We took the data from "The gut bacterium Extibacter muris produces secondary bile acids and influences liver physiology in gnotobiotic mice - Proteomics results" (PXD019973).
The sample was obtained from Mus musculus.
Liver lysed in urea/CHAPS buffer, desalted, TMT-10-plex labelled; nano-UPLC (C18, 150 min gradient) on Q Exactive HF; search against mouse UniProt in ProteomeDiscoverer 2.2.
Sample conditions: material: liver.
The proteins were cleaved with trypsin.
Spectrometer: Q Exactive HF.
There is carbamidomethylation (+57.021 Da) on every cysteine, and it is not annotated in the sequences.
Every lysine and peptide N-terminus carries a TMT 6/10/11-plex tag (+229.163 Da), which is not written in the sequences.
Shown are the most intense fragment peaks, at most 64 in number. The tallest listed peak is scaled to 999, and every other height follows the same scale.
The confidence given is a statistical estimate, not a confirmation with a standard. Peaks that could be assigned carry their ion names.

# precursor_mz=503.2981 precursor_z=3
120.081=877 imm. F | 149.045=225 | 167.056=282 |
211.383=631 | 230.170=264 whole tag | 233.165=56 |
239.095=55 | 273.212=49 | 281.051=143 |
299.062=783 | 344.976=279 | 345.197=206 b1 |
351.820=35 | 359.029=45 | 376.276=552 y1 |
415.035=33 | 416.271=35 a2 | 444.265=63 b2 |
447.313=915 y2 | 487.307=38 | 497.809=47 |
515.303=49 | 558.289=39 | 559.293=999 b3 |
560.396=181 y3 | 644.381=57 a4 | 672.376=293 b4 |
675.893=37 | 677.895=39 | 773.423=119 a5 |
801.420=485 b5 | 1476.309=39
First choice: DVDLEFLAK
Probability: 99%
Formula: C64[13C]8H116N12[15N]2O20
Precursor error: +1.7 ppm
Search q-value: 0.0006
Protein's organism: Mus musculus
Stretches of unproven order: none